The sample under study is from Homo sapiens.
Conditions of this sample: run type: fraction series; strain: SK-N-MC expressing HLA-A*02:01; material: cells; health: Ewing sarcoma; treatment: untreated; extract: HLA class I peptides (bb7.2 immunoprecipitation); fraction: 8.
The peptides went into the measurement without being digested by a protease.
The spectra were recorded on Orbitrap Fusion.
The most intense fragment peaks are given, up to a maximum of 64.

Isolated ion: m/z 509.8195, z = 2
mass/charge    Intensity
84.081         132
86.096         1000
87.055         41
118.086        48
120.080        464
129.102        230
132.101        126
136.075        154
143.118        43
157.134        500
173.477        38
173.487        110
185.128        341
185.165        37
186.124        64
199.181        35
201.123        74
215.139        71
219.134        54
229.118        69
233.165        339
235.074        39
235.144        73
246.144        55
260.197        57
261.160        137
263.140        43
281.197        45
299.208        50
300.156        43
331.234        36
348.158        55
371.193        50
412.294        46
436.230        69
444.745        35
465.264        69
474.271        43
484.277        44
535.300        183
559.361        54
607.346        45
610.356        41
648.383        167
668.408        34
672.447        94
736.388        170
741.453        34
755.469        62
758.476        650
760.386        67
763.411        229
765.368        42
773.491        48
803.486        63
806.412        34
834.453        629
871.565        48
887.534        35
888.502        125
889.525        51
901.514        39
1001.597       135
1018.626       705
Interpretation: FIGKIITNL (confidence 0.99)
Modifications: none; Formula: C49H83N11O12; Error: +2.1 ppm; Explained intensity: 47%; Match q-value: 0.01; Protein match: Exportin-7 (XPO7, Q9UIA9); Taxon: Homo sapiens
Fragment assignments: 84.081: immonium K-NH3 | 86.096: immonium L/I | 87.055: immonium N | 120.080: immonium F | 132.101: y1+ | 229.118: y2-NH3+ | 233.165: a2+ | 246.144: y2+ | 261.160: b2+ | 299.208: IGK internal | 412.294: IGKI internal | 559.361: b5+ | 672.447: b6+ | 741.453: y7-NH3+ | 758.476: y7+ | 773.491: b7+ | 871.565: y8+ | 887.534: b8+ | 1018.626: precursor+